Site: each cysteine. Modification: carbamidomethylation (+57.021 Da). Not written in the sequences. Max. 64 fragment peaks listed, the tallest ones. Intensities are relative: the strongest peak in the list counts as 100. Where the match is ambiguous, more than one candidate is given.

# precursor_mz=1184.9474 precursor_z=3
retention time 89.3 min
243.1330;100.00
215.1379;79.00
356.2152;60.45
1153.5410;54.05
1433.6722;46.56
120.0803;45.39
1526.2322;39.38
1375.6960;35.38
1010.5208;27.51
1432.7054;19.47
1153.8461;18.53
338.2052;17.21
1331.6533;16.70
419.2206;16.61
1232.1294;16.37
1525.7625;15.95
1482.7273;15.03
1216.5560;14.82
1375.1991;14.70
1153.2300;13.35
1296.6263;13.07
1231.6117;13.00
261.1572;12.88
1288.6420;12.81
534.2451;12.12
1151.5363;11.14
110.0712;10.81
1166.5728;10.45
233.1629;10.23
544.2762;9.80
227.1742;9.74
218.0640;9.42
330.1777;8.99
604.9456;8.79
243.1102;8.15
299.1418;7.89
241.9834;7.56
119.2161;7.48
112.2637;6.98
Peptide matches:
1) EILFSVDSSINQSIGGVILFHETLYQKDSQGK (prob. 0.90)
Mods: none
Chemical formula: C159H250N40O52
Calculated mass: 3551.8148 Da
Backbone bonds with an ion: 9 of 31
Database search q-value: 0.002
Protein match: Fructose-bisphosphate aldolase B (ALDOB, P05062)
Precursor neutral mass: 3551.820 Da
Residues the ladder does not order: E1-I2, S5-V6, S8-I14, G15-H21, E22-K27, S29-K32
Peak annotations: y4 at 419.2206, y5 at 534.2451, y11 at 1296.6263, y18++ at 1010.5208, y25++ at 1375.1991, y26++ at 1432.7054, y28++ at 1525.7625, b2 at 243.1330, b3 at 356.2152, b3-H2O at 338.2052, a2 at 215.1379, internal-IL at 227.1742, internal-LF-CO at 233.1629, internal-LF at 261.1572, imm(H) at 110.0712, imm(F) at 120.0803, y25++ iso1 at 1375.6960

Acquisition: Derived from Homo sapiens. Sample conditions: run type: fraction series; material: kidney cortex biopsy, pooled; fraction: gel slice 15. Protein digestion was performed with trypsin. The spectra were recorded on Q Exactive HF.